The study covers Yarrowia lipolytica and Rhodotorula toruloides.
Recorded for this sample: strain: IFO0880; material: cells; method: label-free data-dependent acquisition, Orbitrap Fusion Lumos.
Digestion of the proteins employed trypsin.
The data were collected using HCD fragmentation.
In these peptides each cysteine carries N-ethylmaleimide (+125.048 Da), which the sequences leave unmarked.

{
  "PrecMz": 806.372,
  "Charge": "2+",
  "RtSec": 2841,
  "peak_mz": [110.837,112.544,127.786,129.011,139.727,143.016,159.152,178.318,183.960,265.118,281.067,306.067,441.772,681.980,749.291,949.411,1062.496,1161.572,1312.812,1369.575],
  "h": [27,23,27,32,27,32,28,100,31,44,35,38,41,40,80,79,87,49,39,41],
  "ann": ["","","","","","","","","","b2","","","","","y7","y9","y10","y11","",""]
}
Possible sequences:
#1 YTGEVLTVGEN(deam)GEDK, 80%
Precursor neutral mass: 1610.729 Da